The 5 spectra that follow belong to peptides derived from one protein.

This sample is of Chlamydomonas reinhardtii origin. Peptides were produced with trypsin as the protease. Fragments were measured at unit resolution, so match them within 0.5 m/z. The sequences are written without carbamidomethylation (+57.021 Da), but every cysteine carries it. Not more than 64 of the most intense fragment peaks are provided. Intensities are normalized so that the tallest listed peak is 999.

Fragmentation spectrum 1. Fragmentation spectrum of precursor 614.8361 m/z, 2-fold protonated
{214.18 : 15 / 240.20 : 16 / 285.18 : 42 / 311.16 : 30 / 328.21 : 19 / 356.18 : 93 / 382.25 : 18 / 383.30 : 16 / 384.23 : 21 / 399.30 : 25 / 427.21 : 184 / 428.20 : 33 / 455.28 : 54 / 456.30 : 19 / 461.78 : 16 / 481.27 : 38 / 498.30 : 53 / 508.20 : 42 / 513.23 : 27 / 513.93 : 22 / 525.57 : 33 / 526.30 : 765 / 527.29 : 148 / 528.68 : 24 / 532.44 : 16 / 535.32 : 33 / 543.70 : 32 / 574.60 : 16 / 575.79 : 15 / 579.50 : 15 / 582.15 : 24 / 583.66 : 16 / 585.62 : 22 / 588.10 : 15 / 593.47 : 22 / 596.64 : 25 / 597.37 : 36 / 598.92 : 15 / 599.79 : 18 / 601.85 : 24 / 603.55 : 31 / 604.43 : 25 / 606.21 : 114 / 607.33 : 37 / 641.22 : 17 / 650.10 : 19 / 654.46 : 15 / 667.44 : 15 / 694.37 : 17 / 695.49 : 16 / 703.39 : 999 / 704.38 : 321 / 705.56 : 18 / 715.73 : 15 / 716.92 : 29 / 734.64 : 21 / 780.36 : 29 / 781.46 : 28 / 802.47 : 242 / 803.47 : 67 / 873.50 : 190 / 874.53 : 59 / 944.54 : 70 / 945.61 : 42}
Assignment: AAAAAAVPASTTAR (confidence 99%)
Peak annotations: 535.32 [y5], 703.39 [y7 +PA], 802.47 [y8 +V], 873.50 [y9 +A], 944.54 [y10 +A], 285.18 [b4], 356.18 [b5 +A], 427.21 [b6 +A], 526.30 [b7 +V], 781.46 [b10 +PAS], 399.30 [a6], 498.30 [a7], 428.20 [b6 isotope], 527.29 [b7 isotope], 704.38 [y7 isotope], 803.47 [y8 isotope], 874.53 [y9 isotope], 945.61 [y10 isotope]

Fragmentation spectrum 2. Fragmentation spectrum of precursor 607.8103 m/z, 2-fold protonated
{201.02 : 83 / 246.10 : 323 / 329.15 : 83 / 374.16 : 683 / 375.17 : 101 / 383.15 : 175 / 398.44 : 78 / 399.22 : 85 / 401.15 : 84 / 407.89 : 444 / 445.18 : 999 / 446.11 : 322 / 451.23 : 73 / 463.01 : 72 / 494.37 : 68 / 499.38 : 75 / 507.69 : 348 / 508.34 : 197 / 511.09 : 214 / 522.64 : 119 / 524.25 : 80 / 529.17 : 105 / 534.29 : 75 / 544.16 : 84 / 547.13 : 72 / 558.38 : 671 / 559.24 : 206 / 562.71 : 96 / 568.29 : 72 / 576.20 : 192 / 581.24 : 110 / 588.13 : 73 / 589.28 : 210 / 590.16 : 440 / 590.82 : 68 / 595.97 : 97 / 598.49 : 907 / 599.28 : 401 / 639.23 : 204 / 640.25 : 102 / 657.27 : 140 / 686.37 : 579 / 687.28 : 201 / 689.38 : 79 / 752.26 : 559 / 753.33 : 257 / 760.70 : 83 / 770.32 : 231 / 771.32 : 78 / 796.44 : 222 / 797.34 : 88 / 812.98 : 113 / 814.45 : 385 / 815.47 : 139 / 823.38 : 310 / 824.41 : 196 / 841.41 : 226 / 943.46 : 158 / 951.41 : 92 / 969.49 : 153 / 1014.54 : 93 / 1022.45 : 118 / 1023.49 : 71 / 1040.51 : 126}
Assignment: EAAEQQLAQAR (confidence 99%)
Peak annotations: 246.10 [y2 +AR], 374.16 [y3 +Q], 445.18 [y4 +A], 558.38 [y5 +L], 686.37 [y6 +Q], 814.45 [y7 +Q], 407.89 [y7++], 943.46 [y8 +E], 1014.54 [y9 +A], 507.69 [y9++], 201.02 [b2 +EA], 401.15 [b4 +AE], 529.17 [b5 +Q], 657.27 [b6 +Q], 770.32 [b7 +L], 841.41 [b8 +A], 969.49 [b9 +Q], 1040.51 [b10 +A], 796.44 [y7-H2O], 534.29 [y10-H2O++], 383.15 [b4-H2O], 511.09 [b5-H2O], 639.23 [b6-H2O], 823.38 [b8-H2O], 951.41 [b9-H2O], 1022.45 [b10-H2O], 598.49 [precursor-H2O++], 375.17 [y3 isotope], 446.11 [y4 isotope], 559.24 [y5 isotope], 687.28 [y6 isotope], 771.32 [b7 isotope], 797.34 [y7-H2O isotope], 815.47 [y7 isotope], 824.41 [b8-H2O isotope]

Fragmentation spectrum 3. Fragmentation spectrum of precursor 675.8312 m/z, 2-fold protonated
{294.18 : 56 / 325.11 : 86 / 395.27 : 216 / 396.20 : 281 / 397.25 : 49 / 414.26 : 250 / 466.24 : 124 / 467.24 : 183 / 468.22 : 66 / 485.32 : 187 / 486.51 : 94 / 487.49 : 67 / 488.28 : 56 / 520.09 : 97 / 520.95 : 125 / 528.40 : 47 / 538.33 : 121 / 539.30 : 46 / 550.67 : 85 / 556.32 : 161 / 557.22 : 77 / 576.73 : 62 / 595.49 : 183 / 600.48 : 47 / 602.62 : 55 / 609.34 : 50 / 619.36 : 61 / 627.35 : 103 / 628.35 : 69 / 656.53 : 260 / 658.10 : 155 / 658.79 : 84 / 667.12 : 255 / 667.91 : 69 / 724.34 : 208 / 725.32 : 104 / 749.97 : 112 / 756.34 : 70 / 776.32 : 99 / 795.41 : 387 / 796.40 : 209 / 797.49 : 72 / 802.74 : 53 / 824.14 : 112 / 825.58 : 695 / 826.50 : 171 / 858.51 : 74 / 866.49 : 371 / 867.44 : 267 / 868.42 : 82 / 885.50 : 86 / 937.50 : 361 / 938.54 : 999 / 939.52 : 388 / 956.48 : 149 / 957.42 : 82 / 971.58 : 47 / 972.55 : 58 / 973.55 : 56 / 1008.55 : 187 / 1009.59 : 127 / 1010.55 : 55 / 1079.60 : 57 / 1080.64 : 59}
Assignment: EAAAAAAAEEATFK (confidence 99%)
Peak annotations: 294.18 [y2 +FK], 395.27 [y3 +T], 466.24 [y4 +A], 595.49 [y5 +E], 724.34 [y6 +E], 795.41 [y7 +A], 866.49 [y8 +A], 937.50 [y9 +A], 1008.55 [y10 +A], 1079.60 [y11 +A], 414.26 [b5], 485.32 [b6 +A], 556.32 [b7 +A], 627.35 [b8 +A], 756.34 [b9 +E], 885.50 [b10 +E], 956.48 [b11 +A], 325.11 [b4-H2O], 396.20 [b5-H2O], 467.24 [b6-H2O], 538.33 [b7-H2O], 609.34 [b8-H2O], 938.54 [b11-H2O], 528.40 [a7], 667.12 [precursor-H2O++], 557.22 [b7 isotope], 725.32 [y6 isotope], 796.40 [y7 isotope], 939.52 [b11-H2O isotope], 957.42 [b11 isotope], 1009.59 [y10 isotope]

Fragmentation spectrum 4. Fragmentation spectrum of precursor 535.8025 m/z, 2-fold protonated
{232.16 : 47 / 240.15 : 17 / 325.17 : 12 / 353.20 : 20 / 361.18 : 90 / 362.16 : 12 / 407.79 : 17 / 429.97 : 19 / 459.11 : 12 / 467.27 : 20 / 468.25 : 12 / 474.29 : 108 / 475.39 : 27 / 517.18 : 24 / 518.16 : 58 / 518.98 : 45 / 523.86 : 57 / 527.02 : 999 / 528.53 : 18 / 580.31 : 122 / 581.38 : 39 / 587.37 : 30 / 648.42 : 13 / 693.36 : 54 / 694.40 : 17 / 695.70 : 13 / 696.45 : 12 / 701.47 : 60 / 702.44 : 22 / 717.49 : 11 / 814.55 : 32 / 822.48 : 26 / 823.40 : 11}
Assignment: QQINLLEGR (confidence 99%)
Peak annotations: 232.16 [y2 +GR], 361.18 [y3 +E], 474.29 [y4 +L], 587.37 [y5 +L], 701.47 [y6 +N], 814.55 [y7 +I], 353.20 [b3-NH3], 580.31 [b5-NH3], 693.36 [b6-NH3], 822.48 [b7-NH3], 527.02 [precursor-H2O++], 362.16 [y3 isotope], 475.39 [y4 isotope], 581.38 [b5-NH3 isotope], 694.40 [b6-NH3 isotope], 702.44 [y6 isotope], 823.40 [b7-NH3 isotope]

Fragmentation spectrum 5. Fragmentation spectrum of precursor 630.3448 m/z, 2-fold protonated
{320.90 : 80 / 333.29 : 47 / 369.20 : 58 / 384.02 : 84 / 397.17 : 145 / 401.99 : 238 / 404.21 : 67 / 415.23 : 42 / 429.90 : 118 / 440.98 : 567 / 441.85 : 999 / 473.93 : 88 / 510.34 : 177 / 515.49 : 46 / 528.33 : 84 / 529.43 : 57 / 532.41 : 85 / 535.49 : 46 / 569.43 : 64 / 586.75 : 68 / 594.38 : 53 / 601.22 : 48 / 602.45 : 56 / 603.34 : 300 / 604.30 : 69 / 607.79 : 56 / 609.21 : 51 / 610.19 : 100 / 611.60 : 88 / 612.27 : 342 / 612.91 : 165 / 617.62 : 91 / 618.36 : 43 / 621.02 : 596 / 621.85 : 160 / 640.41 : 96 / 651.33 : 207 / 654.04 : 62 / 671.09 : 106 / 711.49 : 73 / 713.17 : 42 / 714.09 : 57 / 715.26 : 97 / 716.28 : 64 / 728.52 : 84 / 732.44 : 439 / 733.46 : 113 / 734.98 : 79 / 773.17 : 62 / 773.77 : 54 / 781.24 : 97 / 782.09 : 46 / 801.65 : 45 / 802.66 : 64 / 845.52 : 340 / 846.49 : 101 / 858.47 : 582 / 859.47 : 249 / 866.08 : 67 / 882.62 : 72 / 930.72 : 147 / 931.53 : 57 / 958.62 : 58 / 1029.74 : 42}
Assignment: ETALLEAQASVK (confidence 99%)
Peak annotations: 333.29 [y3 +SVK], 404.21 [y4 +A], 532.41 [y5 +Q], 603.34 [y6 +A], 732.44 [y7 +E], 845.52 [y8 +L], 958.62 [y9 +L], 1029.74 [y10 +A], 415.23 [b4], 528.33 [b5 +L], 728.52 [b7 +EA], 397.17 [b4-H2O], 510.34 [b5-H2O], 621.02 [precursor-H2O++], 604.30 [y6 isotope], 733.46 [y7 isotope], 846.49 [y8 isotope]

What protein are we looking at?
Uncharacterized protein (CHLRE_10g428050v5, A0A2K3D9M9).

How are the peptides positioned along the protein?
QQINLLEGR (282-290), ETALLEAQASVK (480-491), EAAAAAAAEEATFK (680-693), EAAEQQLAQAR (831-841), AAAAAAVPASTTAR (924-937).

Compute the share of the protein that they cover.
covered=60; length=1144 residues; coverage=5%